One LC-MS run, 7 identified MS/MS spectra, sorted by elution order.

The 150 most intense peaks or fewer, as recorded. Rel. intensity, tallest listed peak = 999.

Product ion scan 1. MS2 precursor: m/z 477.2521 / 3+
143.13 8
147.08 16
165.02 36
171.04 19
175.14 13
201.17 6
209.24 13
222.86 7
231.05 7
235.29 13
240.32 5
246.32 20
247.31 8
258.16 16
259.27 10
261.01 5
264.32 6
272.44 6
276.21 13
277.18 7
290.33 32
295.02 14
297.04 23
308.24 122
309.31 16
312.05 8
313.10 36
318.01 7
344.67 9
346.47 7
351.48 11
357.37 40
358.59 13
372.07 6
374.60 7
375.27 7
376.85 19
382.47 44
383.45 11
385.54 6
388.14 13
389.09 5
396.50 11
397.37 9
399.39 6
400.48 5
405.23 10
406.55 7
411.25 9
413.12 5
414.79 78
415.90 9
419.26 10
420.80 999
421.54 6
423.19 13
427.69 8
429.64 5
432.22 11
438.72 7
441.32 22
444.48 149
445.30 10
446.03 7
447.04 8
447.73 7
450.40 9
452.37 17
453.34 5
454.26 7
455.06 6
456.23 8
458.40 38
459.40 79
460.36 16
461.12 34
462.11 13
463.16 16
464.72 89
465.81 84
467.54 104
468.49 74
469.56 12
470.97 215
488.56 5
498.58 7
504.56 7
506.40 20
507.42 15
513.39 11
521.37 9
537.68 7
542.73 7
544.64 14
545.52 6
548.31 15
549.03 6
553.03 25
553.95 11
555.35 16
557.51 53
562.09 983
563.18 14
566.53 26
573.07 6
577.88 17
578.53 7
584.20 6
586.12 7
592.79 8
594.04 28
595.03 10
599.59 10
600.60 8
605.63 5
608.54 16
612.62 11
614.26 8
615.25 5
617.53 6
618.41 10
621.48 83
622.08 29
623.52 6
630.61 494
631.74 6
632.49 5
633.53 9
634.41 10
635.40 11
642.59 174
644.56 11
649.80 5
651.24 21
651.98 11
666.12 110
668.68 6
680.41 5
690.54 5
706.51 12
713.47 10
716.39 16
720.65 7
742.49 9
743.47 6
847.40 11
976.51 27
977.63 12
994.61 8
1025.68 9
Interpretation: VAHPSYRETLEK
Certainty: very strong
Could also be: none
Modifications: none; Chemical formula: C63H100N18O20; Monoisotopic mass: 1428.7361 Da; Share of listed intensity explained: 61%; Stretches of unproven order: P4-E8, T9-E11
Peaks accounted for: 308.24 b3, 420.80 y10^3, 444.48 y11^3, 470.97 b8^2, 562.09 y9^2, 621.48 y10-H2O^2, 630.61 y10^2, 642.59 b11^2, 666.12 y11^2

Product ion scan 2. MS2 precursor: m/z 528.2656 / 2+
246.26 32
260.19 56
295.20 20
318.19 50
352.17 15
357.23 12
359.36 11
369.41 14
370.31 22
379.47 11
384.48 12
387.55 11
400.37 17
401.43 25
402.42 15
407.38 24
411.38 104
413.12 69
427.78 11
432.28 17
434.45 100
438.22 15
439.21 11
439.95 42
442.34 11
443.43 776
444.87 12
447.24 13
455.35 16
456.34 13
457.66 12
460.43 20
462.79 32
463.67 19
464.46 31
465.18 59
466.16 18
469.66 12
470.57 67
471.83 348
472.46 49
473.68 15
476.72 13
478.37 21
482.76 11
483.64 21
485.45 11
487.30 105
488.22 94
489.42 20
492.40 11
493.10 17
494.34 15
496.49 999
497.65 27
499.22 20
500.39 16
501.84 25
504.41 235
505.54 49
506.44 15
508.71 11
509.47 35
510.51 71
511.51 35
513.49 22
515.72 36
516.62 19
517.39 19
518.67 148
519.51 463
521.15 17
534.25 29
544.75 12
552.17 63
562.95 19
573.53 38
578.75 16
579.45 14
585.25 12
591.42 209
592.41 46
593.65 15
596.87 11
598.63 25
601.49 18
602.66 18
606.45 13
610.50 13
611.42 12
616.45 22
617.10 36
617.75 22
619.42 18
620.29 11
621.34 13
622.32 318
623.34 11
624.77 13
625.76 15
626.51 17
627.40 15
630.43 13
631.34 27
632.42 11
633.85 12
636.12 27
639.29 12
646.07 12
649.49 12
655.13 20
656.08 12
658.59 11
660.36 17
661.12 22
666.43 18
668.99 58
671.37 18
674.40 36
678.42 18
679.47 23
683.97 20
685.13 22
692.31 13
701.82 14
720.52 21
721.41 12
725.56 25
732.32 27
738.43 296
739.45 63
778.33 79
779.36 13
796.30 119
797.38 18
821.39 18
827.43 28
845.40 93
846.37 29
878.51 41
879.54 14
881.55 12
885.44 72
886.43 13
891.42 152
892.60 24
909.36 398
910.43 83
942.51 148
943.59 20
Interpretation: LGM[Oxidation]M[Oxidation]SPFIK
Certainty: very strong
Could also be: none
Modifications: oxidation on M3 and oxidation on M4; Chemical formula: C47H78N10O13S2; Monoisotopic mass: 1054.5191 Da; Share of listed intensity explained: 51%; Stretches of unproven order: none
Peaks accounted for: 260.19 y2, 318.19 b3, 407.38 y3, 434.45 y7-H2O^2, 443.43 y7^2, 465.18 b4, 466.16 b4 M+1, 471.83 y8^2, 487.30 y4-NH3, 504.41 y4, 505.54 y4 M+1, 519.51 precursor-H2O^2, 534.25 b5-H2O, 552.17 b5, 591.42 y5, 592.41 y5 M+1, 631.34 b6-H2O, 632.42 b6-H2O M+1, 738.43 y6, 739.45 y6 M+1, 778.33 b7-H2O, 779.36 b7-H2O M+1, 796.30 b7, 797.38 b7 M+1, 885.44 y7, 886.43 y7 M+1, 891.42 b8-H2O, 892.60 b8-H2O M+1, 909.36 b8, 910.43 b8 M+1, 942.51 y8, 943.59 y8 M+1

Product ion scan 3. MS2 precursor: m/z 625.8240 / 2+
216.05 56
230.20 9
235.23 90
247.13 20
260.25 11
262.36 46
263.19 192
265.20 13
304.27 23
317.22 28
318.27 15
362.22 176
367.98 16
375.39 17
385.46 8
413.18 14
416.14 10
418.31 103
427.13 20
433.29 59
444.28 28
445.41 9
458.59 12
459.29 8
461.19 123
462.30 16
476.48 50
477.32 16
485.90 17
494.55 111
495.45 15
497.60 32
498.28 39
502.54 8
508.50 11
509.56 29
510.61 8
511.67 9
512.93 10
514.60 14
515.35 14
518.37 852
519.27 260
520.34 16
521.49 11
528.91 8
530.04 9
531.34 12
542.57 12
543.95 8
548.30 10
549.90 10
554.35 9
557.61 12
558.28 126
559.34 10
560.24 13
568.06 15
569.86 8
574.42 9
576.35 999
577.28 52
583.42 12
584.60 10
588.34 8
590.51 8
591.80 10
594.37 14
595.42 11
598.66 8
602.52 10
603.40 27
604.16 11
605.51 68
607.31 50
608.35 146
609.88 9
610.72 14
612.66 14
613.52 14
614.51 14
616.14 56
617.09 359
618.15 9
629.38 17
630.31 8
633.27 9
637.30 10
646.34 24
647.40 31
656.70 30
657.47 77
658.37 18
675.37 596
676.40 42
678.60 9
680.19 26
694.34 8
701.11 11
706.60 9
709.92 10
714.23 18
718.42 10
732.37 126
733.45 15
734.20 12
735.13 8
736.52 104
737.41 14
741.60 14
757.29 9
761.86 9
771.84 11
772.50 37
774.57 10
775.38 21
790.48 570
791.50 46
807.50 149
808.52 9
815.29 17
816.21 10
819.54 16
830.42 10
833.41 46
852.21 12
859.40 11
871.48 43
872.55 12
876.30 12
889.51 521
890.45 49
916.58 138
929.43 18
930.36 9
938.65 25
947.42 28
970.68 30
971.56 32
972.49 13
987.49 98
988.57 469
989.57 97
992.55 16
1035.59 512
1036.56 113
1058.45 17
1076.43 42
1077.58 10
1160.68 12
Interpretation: VYVVDVGTNER
Certainty: very strong
Could also be: none
Modifications: none; Chemical formula: C54H87N15O19; Monoisotopic mass: 1249.6303 Da; Share of listed intensity explained: 58%; Stretches of unproven order: V1-Y2, V6-G7
Peaks accounted for: 235.23 a2, 263.19 b2, 304.27 y2, 362.22 b3, 418.31 y3, 433.29 a4, 444.28 b4-NH3, 445.41 b4-NH3 M+1, 461.19 b4, 462.30 b4 M+1, 519.27 y4, 520.34 y4 M+1, 558.28 y5-H2O or b5-H2O, 576.35 y5 or b5, 617.09 precursor-H2O^2, 647.40 a6, 675.37 y6, 676.40 y6 M+1, 732.37 b7, 733.45 b7 M+1, 772.50 y7-H2O, 790.48 y7, 791.50 y7 M+1, 833.41 b8, 871.48 y8-H2O, 872.55 y8-H2O M+1, 889.51 y8, 890.45 y8 M+1, 947.42 b9, 970.68 y9-H2O, 971.56 y9-NH3, 972.49 y9-NH3 M+1, 988.57 y9, 989.57 y9 M+1, 1076.43 b10, 1077.58 b10 M+1

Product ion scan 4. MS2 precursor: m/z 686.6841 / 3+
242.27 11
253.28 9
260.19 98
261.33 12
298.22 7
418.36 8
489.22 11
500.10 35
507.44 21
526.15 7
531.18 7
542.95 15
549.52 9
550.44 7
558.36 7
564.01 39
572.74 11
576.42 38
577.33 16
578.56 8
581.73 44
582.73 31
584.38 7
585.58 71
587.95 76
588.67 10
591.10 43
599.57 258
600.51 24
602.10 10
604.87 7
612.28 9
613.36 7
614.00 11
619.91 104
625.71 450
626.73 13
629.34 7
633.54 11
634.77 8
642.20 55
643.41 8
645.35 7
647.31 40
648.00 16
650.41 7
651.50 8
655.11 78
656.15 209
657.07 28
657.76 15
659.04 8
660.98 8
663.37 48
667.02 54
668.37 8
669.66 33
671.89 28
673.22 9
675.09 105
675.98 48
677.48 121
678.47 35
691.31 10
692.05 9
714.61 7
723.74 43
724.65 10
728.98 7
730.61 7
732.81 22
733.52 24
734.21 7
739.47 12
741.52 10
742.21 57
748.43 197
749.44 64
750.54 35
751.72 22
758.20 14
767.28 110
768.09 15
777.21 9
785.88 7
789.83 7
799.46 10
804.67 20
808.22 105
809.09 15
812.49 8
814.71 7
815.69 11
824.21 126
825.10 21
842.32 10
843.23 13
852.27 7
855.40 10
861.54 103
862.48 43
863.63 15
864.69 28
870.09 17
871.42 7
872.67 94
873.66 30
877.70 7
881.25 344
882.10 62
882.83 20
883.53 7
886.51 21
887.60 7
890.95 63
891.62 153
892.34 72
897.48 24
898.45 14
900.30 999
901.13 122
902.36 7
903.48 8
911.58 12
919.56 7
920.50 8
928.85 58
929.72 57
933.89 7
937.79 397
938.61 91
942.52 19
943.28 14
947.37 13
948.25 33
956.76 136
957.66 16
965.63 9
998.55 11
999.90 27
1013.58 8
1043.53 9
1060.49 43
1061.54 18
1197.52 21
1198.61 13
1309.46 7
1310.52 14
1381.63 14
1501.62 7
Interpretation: ALLNNSHFYHLATSNDLK
Certainty: very strong
Could also be: none
Modifications: none; Chemical formula: C92H140N26O28; Monoisotopic mass: 2057.0330 Da; Share of listed intensity explained: 59%; Stretches of unproven order: A1-L2, S14-D16
Peaks accounted for: 260.19 y2, 500.10 y9^2, 576.42 y5, 577.33 y5 M+1, 599.57 b10^2, 625.71 y16^3, 655.11 y11^2, 656.15 b11^2, 677.48 y6, 678.47 y6 M+1, 723.74 y12^2, 742.21 b13^2, 748.43 y7, 749.44 y7 M+1, 767.28 y13^2, 824.21 y14^2, 861.54 y8, 862.48 y8 M+1, 881.25 y15^2, 897.48 b8, 898.45 b8 M+1, 900.30 b16^2, 937.79 y16^2, 956.76 b17^2, 1060.49 b9, 1061.54 b9 M+1, 1197.52 b10, 1198.61 b10 M+1

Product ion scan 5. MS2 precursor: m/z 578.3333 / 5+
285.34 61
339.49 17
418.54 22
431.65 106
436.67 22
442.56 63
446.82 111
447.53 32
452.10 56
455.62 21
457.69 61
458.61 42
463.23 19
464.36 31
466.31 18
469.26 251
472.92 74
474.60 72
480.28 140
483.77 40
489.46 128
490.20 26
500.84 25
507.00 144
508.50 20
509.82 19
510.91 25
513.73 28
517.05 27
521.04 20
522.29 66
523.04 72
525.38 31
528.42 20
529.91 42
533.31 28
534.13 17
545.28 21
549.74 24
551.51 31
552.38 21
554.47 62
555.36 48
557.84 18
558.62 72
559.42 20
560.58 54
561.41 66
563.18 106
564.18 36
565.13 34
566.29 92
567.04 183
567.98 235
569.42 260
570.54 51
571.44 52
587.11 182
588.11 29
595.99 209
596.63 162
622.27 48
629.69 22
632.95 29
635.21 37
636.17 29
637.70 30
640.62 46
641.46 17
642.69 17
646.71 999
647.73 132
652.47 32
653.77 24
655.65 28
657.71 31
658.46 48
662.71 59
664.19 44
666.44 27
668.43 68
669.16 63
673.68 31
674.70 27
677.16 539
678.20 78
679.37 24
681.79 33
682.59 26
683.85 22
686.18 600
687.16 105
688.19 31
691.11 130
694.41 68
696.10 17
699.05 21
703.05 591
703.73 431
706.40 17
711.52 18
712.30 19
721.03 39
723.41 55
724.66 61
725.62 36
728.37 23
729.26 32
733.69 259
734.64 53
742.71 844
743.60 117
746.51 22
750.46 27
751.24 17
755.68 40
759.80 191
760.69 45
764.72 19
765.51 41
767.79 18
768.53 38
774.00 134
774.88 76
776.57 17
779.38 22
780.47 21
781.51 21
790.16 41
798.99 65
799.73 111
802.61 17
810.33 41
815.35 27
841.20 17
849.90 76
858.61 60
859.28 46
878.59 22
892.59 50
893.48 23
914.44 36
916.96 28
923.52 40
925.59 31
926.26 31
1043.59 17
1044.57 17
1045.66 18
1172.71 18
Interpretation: KIDRPGNYVEPTIITGLKHDAPIVLK
Certainty: very strong
Could also be: none
Modifications: none; Chemical formula: C132H219N35O37; Monoisotopic mass: 2886.6331 Da; Share of listed intensity explained: 38%; Protein: aldehyde dehydrogenase (NAD(+)) (CGI_10015523, K1RNB6); Stretches of unproven order: K1-T12, G16-K18, H19-A21, P22-K26
Peaks accounted for: 446.82 y8^2, 469.26 y13^3, 507.00 y14^3, 569.42 y5, 570.54 y5 M+1, 595.99 y11^2, 646.71 y12^2, 686.18 b12^2, 703.05 y13^2, 742.71 b13^2, 759.80 y14^2, 774.00 b21^3, 892.59 y8, 893.48 y8 M+1

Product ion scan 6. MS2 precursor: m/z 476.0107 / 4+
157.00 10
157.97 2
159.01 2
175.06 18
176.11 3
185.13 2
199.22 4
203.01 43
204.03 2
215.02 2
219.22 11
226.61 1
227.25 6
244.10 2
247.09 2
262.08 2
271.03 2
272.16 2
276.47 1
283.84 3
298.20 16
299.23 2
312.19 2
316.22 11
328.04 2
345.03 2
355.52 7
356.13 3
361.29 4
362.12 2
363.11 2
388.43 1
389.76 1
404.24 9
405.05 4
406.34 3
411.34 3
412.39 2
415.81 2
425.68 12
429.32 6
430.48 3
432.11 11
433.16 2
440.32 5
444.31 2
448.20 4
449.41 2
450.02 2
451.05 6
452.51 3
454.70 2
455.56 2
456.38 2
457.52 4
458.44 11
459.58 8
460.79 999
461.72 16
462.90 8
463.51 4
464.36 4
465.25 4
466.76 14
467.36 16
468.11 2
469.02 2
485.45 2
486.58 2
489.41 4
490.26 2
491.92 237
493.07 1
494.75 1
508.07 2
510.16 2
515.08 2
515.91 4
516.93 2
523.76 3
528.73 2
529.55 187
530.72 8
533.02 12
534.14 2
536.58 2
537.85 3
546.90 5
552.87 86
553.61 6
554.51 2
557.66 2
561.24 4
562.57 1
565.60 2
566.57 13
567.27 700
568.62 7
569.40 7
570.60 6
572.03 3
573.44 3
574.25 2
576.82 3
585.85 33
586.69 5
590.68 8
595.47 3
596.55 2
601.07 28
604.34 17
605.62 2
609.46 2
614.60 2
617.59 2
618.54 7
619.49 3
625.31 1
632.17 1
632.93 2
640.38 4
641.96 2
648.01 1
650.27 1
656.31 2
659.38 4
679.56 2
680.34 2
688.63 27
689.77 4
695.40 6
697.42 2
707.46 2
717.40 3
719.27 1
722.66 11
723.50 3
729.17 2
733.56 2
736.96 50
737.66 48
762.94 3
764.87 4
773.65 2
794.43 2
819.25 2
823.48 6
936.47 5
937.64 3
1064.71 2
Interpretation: TTILPPVDKLKEMMER
Certainty: very strong
Could also be: none
Modifications: none; Chemical formula: C83H145N21O25S2; Monoisotopic mass: 1900.0162 Da; Share of listed intensity explained: 42%; Stretches of unproven order: P6-R16
Peaks accounted for: 203.01 b2, 491.92 y12^3, 529.55 y13^3, 567.27 y14^3, 601.07 y15^3, 688.63 y11^2, 736.96 y12^2

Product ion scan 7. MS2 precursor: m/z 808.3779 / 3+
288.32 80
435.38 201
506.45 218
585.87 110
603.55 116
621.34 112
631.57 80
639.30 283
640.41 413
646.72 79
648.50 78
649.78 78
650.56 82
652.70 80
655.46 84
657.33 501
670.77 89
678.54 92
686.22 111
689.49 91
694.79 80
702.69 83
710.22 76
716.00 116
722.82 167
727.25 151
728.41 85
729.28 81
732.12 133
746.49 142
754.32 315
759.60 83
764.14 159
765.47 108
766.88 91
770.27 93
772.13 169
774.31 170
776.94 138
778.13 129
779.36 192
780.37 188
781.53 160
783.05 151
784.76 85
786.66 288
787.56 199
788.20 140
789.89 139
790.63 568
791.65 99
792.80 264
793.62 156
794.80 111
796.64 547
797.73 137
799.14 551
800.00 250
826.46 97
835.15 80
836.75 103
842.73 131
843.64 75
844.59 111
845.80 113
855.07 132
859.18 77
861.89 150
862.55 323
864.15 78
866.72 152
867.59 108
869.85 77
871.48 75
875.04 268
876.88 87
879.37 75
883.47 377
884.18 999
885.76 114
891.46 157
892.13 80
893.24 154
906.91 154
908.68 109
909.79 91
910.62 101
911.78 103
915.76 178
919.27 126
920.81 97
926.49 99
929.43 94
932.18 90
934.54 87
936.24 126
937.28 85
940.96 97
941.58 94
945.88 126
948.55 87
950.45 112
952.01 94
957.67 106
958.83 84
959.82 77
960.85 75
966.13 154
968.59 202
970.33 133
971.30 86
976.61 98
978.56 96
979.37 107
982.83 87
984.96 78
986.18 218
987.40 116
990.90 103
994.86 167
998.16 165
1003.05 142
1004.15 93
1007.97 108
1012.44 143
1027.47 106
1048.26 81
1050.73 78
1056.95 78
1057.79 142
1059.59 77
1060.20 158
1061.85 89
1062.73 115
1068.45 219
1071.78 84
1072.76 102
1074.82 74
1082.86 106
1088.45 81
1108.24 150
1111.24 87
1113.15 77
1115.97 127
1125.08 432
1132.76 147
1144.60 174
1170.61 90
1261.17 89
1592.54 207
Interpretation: QTVTNIPGSSFFSSDDSFAM[Oxidation]IR
Certainty: strong
Could also be: none
Modifications: oxidation on M20; Chemical formula: C105H159N27O37S; Monoisotopic mass: 2422.1111 Da; Share of listed intensity explained: 18%; Stretches of unproven order: Q1-V3, T4-I6, G8-F11, D15-F18
Peaks accounted for: 288.32 y2, 435.38 y3, 506.45 y4, 640.41 b12^2, 646.72 y11^2, 657.33 b6, 754.32 b7, 884.18 y16^2, 970.33 y8, 971.30 y8 M+1, 1048.26 y19^2, 1059.59 b20-H2O^2, 1125.08 b21^2, 1132.76 b11, 1144.60 y10

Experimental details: The biological source of the sample is Magallana gigas. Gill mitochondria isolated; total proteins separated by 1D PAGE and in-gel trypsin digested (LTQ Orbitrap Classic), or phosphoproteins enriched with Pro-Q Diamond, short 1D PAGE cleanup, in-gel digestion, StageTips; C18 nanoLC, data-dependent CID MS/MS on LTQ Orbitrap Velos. Experimental condition: material: gill mitochondria. Digestion of the proteins employed trypsin. Fragmentation type: CID. MS2 resolution: low (0.5 m/z tolerance).